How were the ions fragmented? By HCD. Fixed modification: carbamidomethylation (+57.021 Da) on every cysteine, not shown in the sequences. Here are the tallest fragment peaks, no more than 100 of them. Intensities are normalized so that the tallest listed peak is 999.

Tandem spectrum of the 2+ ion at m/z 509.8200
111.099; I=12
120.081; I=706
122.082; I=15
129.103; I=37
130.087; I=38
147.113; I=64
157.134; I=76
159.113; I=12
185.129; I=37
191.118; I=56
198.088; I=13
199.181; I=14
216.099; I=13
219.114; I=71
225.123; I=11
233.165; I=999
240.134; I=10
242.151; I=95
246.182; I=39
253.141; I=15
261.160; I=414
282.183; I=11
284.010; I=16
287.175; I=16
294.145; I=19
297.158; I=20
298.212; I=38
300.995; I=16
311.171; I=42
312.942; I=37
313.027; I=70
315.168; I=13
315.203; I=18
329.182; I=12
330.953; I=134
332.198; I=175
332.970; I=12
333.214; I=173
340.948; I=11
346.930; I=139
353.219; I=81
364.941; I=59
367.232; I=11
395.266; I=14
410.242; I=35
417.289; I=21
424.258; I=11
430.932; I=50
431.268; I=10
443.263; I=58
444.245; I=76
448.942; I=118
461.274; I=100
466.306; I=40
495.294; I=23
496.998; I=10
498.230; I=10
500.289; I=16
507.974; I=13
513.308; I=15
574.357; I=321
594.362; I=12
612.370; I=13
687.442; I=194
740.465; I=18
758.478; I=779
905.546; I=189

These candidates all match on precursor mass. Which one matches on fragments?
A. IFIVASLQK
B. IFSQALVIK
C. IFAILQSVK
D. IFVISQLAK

Option C.

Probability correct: 99%
Annotated peaks:
233.165  a(2)
758.478  y(7)
120.081  imm. F
261.160  b(2)
574.357  y(5)
687.442  y(6)
905.546  y(8)
332.198  b(3)
333.214  y(3)
461.274  y(4)
242.151  internal LQ
444.245  y(4)-NH3
157.134  internal AI-CO
219.114  internal FA
147.113  y(1)
443.263  y(4)-H2O
191.118  internal FA-CO
311.171  internal LQS-H2O
246.182  y(2)
298.212  internal AIL
130.087  y(1)-NH3
129.103  y(1)-H2O
185.129  internal AI
297.158  internal QSV-H2O
740.465  y(7)-H2O
315.203  y(3)-H2O
198.088  internal QS-H2O
315.168  internal QSV
216.099  internal QS
329.182  internal LQS